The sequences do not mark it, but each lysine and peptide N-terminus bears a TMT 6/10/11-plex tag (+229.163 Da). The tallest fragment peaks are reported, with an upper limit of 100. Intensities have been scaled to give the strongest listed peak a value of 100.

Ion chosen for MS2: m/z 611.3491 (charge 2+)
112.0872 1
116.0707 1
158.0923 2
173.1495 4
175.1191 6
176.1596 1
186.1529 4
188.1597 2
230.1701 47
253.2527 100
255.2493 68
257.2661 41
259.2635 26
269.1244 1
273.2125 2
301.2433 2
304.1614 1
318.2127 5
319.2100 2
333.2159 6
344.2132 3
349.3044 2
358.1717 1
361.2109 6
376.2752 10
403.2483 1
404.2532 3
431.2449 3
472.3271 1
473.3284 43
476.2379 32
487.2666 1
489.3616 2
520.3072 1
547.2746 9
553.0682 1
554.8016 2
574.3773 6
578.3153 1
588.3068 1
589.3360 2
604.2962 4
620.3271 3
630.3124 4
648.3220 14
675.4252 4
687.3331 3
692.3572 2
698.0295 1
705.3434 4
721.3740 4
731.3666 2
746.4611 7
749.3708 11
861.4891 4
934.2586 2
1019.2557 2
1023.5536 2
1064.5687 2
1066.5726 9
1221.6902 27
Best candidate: MDATTPK [99%]
Modified residues: only the fixed ones; Chemical formula: C47[13C]8H94N10[15N]2O16S; Monoisotopic mass: 1220.6841 Da; Error: -0.3 ppm; Explained intensity: 43%; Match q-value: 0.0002; Measured neutral mass: 1220.684 Da; Residues whose order the peaks leave open: none
Fragment assignments:
| m/z | ion |
|---|---|
| 230.17 | cleaved tag |
| 473.33 | y2 |
| 476.24 | b2 |
| 1221.69 | precursor |
| 648.32 | b4 |
| 749.37 | b5 |
| 376.28 | y1 |
| 547.27 | b3 |
| 746.46 | y5 |
| 361.21 | b1 |
| 333.22 | a1 |
| 574.38 | y3 |
| 675.43 | y4 |
| 861.49 | y6 |
| 721.37 | a5 |
| 630.31 | b4-H2O |
| 431.24 | y6(2+) |
| 620.33 | a4 |
| 731.37 | b5-H2O |

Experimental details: Source organism: Lathyrus oleraceus subsp. oleraceus. Conditions of this sample: material: seed protein isolate. The peptides come from proteins digested with trypsin. Mass spectrometer: Q Exactive.